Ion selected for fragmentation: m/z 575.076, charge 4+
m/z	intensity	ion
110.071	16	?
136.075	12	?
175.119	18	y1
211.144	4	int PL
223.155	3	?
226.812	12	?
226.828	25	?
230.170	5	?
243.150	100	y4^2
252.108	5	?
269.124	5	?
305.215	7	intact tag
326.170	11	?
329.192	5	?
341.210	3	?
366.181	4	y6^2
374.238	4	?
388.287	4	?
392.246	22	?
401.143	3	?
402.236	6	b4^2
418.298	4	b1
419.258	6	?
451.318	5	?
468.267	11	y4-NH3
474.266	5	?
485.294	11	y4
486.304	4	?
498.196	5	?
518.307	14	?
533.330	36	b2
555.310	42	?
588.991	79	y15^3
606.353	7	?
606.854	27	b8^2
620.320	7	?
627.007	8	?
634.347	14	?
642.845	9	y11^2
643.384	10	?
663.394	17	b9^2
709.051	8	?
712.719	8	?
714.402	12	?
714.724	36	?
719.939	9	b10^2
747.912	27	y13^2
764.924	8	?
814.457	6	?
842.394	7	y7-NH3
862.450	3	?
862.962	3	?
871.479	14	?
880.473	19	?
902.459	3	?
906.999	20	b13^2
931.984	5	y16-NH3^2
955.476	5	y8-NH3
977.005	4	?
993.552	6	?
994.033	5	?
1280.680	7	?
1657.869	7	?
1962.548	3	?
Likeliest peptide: (+304.21)-LDNRPLAQLLQMDGPRR
Confidence: firm, 99%
Molecular formula: C92[13C]7H170N30[15N]2O28S | Share of listed intensity explained: 50% | Observed mass: 2296.275 Da | Residues whose order the peaks leave open: N3-R4, P5-L6, A7-Q8, M12-D13, G14-R16

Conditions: Peptides were produced with trypsin as the protease. Acquired on Orbitrap Fusion Lumos.